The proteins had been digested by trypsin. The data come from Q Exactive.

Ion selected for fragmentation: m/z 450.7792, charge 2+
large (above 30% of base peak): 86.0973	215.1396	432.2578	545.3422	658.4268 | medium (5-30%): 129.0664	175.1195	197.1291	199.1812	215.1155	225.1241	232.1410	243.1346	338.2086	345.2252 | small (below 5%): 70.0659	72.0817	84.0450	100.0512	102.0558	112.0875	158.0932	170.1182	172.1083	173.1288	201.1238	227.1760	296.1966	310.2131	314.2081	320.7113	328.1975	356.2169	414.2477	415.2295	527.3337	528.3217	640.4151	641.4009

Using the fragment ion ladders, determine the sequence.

Precursor record: m/z 450.7792 | charge 2+ | neutral mass 899.544 Da.

y series, C-terminal residue first, counted from water plus a proton (19.018):
y1 175.1195: +156.1017 = R
y2 232.1410: +57.0215 = G
y3 345.2252: +113.0842 = L/I
y4 432.2578: +87.0326 = S
y5 545.3422: +113.0844 = L/I
y6 658.4268: +113.0846 = L/I
From the last y ion up to MH+: 242.12 = maybe E + L/I, or K + N; order not shown

b series from the N-terminal end, starting value H+ (1.007):
b2 243.1346: +242.1273 = maybe E + L/I, or K + N; order not shown
b3 356.2169: +113.0823 = L/I

Putting the steps together: [242.1273]LLSLGR. This is not a full sequence. L = Leu or Ile.

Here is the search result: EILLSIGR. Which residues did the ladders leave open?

242.1273 Da is EI, whose residues add up to 242.127.
Peptide mass: 899.544 Da (calculated).

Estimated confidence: almost certain
Peak assignments: {"Imm-E-H2O": 84.0450, "Imm-L/I": 86.0973, "a1": 102.0558, "Imm-R-NH3": 112.0875, "y1-NH3": 158.0932, "internal LS-CO": 173.1288, "y1": 175.1195, "internal IL-CO": 199.1812, "internal LS": 201.1238, "y2-NH3": 215.1155, "a2": 215.1396, "b2-H2O": 225.1241, "internal IL": 227.1760, "y2": 232.1410, "b2": 243.1346, "internal LLS-H2O": 296.1966, "internal LLS": 314.2081, "y6-H2O^2": 320.7113, "y3-NH3": 328.1975, "b3-H2O": 338.2086, "y3": 345.2252, "b3": 356.2169, "y4-H2O": 414.2477, "y4-NH3": 415.2295, "y4": 432.2578, "y5-H2O": 527.3337, "y5": 545.3422, "y6-H2O": 640.4151, "y6-NH3": 641.4009, "y6": 658.4268}